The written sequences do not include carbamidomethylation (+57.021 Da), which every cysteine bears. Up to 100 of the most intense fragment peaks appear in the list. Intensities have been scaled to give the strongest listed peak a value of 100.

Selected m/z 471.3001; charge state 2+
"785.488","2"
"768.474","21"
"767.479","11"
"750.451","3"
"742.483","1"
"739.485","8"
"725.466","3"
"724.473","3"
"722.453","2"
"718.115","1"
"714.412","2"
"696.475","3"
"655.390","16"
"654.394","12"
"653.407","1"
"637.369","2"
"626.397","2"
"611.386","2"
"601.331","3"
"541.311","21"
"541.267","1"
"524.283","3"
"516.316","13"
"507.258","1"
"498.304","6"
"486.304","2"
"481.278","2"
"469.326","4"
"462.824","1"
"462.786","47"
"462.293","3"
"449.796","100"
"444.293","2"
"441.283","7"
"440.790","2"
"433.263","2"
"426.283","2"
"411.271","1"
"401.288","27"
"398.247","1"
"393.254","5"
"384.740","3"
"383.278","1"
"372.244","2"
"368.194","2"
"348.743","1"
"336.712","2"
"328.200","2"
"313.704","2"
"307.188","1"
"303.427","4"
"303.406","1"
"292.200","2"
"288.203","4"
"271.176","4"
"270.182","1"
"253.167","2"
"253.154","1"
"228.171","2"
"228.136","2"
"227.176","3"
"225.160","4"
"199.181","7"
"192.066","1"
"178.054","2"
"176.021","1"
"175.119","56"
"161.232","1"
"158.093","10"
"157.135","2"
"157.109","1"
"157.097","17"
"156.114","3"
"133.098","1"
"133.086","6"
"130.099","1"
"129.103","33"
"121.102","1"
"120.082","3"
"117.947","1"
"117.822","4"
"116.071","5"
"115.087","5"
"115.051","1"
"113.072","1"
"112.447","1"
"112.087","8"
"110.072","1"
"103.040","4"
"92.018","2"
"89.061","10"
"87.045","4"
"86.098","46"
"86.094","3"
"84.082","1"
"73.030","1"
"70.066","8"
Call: IGVRDLLR (confident, 98%)
Formula: C41H76N14O11
Calculated monoisotopic mass: 940.5818 Da
Mass error: +4.1 ppm
Bond coverage: 5 of 7
Protein match: (Glutamate-ammonia-ligase) adenylyltransferase, subunit B (glnEb, A0A0S4KTV8)
Residues: 197-204
Precursor neutral mass: 940.586 Da
Order not fixed by the main ion series: I1-V3
Annotation:
86.098 → imm. L/I
112.087 → imm. R-NH3
129.103 → internal GV-CO
157.097 → internal GV
157.109 → y(1)-H2O
158.093 → y(1)-NH3
175.119 → y(1)
199.181 → internal LL-CO
227.176 → internal LL
270.182 → b(3)
271.176 → y(2)-NH3
288.203 → y(2)
328.200 → y(5)-NH3 2+
336.712 → y(5) 2+
383.278 → y(3)-H2O
401.288 → y(3)
426.283 → b(4)
462.293 → precursor-H2O 2+
462.786 → precursor-NH3 2+
498.304 → y(4)-H2O
516.316 → y(4)
524.283 → b(5)-NH3
541.311 → b(5)
626.397 → a(6)
637.369 → b(6)-NH3
654.394 → b(6)
655.390 → y(5)-NH3
739.485 → a(7)
750.451 → b(7)-NH3
767.479 → b(7)

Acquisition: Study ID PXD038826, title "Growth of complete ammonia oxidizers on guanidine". Species: Candidatus Nitrospira inopinata. Peptides were produced with trypsin as the protease. The fragmentation method was HCD, and the measurements were made on Q Exactive HF.